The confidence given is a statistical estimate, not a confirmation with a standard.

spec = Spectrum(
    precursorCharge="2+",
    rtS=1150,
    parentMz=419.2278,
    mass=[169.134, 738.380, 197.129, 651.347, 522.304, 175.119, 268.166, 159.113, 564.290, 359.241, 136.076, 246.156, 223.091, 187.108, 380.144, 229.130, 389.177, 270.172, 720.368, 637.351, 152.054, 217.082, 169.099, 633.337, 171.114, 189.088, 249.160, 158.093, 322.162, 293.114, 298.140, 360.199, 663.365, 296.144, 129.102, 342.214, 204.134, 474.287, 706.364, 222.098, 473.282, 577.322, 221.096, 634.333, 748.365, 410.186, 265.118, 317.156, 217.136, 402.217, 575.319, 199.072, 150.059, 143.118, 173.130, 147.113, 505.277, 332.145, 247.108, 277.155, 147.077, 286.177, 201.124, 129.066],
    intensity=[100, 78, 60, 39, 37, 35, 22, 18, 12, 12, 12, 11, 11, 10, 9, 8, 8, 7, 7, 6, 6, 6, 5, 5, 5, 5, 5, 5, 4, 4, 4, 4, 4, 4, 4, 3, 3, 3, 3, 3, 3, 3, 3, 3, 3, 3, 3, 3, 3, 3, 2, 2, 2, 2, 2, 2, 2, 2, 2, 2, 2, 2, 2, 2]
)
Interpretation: VSEYIAR
Estimated confidence: very high, 99%
Runners-up: none close
Formula: C37H60N10O12
Precursor error: +2.2 ppm
Share of listed intensity explained: 51%
Bond coverage: 6 of 6
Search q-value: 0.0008
Observed mass: 836.441 Da
Residues whose order the peaks leave open: none
Fragment annotation:
  738.38 y6
  651.35 y5
  522.30 y4
  175.12 y1
  159.11 a2
  359.24 y3
  136.08 imm Y
  246.16 y2
  187.11 b2
  380.14 internal-SEY
  229.13 y2-17
  720.37 y6-18
  217.08 internal-SE
  169.10 b2-18
  633.34 y5-18
  189.09 internal-SE-28
  249.16 internal-YI-28
  158.09 y1-17
  293.11 internal-EY
  298.14 b3-18
  342.21 y3-17
  265.12 internal-EY-28
  199.07 internal-SE-18
  505.28 y4-17
  277.16 internal-YI

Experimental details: The sample was sourced from Moorella thermoacetica ATCC 39073. Recorded for this sample: strain: ATCC 39073. Protein cleavage by trypsin. Which instrument and fragmentation? Orbitrap Fusion Lumos and HCD.